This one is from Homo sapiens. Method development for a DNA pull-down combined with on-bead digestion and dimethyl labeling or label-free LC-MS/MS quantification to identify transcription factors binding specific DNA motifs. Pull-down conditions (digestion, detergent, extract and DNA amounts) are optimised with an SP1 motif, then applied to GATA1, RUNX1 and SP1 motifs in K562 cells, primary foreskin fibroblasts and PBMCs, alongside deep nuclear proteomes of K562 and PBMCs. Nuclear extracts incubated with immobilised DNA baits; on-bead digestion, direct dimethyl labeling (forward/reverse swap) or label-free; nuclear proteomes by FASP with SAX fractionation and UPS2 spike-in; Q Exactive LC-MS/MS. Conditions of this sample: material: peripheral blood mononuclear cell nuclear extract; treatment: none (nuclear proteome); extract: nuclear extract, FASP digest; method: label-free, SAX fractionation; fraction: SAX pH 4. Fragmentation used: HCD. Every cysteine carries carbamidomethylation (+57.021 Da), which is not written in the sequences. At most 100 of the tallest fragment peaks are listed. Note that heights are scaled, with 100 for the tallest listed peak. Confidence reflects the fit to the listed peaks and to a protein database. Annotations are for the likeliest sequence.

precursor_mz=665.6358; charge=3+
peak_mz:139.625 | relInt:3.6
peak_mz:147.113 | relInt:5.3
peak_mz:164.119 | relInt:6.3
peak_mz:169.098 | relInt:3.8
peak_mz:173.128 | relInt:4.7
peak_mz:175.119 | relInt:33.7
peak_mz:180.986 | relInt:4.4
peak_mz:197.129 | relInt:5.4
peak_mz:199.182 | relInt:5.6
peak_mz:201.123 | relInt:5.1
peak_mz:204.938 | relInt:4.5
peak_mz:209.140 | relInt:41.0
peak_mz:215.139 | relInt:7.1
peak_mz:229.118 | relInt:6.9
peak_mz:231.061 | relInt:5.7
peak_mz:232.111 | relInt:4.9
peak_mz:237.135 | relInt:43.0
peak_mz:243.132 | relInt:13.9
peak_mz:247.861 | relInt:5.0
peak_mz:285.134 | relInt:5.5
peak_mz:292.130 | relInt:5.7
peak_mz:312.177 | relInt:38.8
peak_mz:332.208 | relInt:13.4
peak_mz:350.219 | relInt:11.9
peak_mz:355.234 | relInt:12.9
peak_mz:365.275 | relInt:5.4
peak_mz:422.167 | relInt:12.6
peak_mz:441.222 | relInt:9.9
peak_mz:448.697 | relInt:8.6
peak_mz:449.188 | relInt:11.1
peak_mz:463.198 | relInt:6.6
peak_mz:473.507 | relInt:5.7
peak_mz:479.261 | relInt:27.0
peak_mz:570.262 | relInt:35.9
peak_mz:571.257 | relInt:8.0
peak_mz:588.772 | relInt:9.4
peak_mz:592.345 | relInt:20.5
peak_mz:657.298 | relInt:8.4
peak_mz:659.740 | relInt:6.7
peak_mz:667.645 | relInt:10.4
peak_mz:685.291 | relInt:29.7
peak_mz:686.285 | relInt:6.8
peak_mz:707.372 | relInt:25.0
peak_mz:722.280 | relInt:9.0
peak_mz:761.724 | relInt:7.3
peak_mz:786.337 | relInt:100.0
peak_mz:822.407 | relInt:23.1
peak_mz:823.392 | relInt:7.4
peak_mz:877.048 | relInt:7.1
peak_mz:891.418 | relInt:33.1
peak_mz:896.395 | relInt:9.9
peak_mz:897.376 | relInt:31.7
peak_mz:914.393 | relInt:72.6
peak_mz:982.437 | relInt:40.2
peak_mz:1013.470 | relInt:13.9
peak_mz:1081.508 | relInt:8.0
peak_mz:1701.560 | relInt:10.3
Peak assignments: 786.337 -> y6; 914.393 -> y7; 237.135 -> b2; 209.140 -> a2; 982.437 -> b8; 312.177 -> y2; 570.262 -> y4; 175.119 -> y1; 897.376 -> y7-NH3; 685.291 -> y5; 479.261 -> b4; 707.372 -> b6; 822.407 -> b7; 592.345 -> b5; 1013.470 -> y8; 243.132 -> int IE; 332.208 -> b3-H2O; 350.219 -> b3; 449.188 -> y7-NH3(2+); 441.222 -> y3; 896.395 -> y7-H2O; 448.697 -> y7-H2O(2+); 1081.508 -> b9; 215.139 -> int IE-CO; 229.118 -> int LD; 231.061 -> int DD; 201.123 -> int LD-CO
Call: HVIELDDCVQTDEEHR
Match confidence: high
Alternatives: n/a
Mods: only the fixed ones; Precursor mass error: +2.8 ppm; Bond coverage: 14 of 15; Order not fixed by the main ion series: H1-V2